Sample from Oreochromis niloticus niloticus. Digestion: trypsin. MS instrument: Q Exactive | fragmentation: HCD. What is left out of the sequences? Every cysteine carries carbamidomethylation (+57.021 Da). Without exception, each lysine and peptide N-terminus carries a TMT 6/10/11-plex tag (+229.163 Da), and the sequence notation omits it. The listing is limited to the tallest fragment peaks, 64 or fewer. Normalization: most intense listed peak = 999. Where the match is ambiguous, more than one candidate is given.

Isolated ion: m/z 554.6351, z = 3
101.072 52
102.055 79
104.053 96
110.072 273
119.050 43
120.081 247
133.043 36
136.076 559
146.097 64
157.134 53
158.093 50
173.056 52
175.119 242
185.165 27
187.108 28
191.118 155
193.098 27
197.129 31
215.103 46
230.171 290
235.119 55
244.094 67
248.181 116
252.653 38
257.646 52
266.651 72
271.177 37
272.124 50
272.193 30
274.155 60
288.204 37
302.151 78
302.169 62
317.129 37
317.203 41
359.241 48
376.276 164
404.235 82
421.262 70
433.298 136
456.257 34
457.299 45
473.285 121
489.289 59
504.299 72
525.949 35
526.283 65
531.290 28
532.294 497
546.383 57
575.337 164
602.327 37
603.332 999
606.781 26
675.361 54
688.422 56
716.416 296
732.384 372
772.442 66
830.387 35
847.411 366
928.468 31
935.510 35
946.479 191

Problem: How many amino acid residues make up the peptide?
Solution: Number of residues: 14.

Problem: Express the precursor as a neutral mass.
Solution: 1660.883 Da, obtained as 3 × (m/z − 1.00728).

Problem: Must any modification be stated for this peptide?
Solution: No reportable modification.

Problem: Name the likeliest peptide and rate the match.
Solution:
#1 SSQAIVDGAMNALR | 99%

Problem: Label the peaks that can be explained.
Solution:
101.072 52 imm Q
102.055 79 ?
104.053 96 imm M
110.072 273 ?
119.050 43 ?
120.081 247 ?
133.043 36 ?
136.076 559 ?
146.097 64 ?
157.134 53 ?
158.093 50 y1-NH3
173.056 52 int(DG)
175.119 242 y1
185.165 27 ?
187.108 28 int(VD-CO)
191.118 155 ?
193.098 27 ?
197.129 31 ?
215.103 46 int(VD)
230.171 290 tag ion
235.119 55 ?
244.094 67 int(DGA)
248.181 116 ?
252.653 38 ?
257.646 52 ?
266.651 72 ?
271.177 37 y2-NH3
272.124 50 int(VDG)
272.193 30 ?
274.155 60 ?
288.204 37 y2
302.151 78 ?
302.169 62 ?
317.129 37 int(AMN)
317.203 41 b1
359.241 48 y3
376.276 164 ?
404.235 82 b2
421.262 70 ?
433.298 136 ?
456.257 34 y4-NH3
457.299 45 ?
473.285 121 y4
489.289 59 ?
504.299 72 a3
525.949 35 ?
526.283 65 ?
531.290 28 ?
532.294 497 b3
546.383 57 ?
575.337 164 a4
602.327 37 ?
603.332 999 b4
606.781 26 ?
675.361 54 y6
688.422 56 a5
716.416 296 b5
732.384 372 y7
772.442 66 ?
830.387 35 y8-NH3
847.411 366 y8
928.468 31 y9-H2O
935.510 35 ?
946.479 191 y9

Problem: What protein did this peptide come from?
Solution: Protein disulfide-isomerase A6 (PDIA6, A0A669DLG5), residues 141 to 154.

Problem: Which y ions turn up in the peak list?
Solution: y1, y2, y3, y4, y6, y7, y8 and y9.

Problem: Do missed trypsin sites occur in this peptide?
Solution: No site was missed.

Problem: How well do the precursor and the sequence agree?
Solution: The calculated m/z comes out at 554.6329, for an error of +3.9 ppm.